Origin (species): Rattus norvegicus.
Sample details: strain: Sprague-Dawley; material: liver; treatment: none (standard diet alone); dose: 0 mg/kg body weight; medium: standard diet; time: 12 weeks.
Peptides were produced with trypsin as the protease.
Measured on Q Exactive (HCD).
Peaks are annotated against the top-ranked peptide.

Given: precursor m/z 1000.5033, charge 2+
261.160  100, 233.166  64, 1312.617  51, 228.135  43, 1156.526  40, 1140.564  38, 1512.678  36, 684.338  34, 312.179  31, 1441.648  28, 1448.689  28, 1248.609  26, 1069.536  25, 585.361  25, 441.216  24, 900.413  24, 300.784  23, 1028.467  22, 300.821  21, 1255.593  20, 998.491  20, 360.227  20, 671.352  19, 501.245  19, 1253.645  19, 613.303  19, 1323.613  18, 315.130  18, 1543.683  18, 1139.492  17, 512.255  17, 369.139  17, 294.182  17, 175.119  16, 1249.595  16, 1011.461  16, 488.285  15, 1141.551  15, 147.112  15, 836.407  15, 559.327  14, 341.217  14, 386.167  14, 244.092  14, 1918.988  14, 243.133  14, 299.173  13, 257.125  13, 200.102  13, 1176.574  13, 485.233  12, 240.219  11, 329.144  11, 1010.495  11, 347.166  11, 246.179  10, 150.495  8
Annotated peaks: b2 = 261.160, a2 = 233.166, y12 = 1312.617, internal VQ = 228.135, y10 = 1156.526, y14 = 1512.678, y6 = 684.338, y13 = 1441.648, y14-64 = 1448.689, y3 = 441.216, y8 = 900.413, y9 = 1028.467, y11 = 1255.593, b3 = 360.227, y5 = 613.303, y10-17 = 1139.492, y4 = 512.255, y2 = 294.182, b4 = 488.285, y1 = 147.112, b5 = 559.327, internal LVQ = 341.217, internal QAEG = 386.167, internal VQA = 299.173, internal QQ = 257.125, internal QA = 200.102, internal QAE = 329.144
Match: FLVQAEGVQQSEATAM[Oxidation]FK (high)
PTMs: oxidation on M16; Elemental formula: C88H138N22O29S; Theoretical neutral mass: 1998.9721 Da; Cleavages seen: 15 of 17; Protein: Apolipoprotein B-100 (Apob, Q7TMA5); Protein's organism: Rattus norvegicus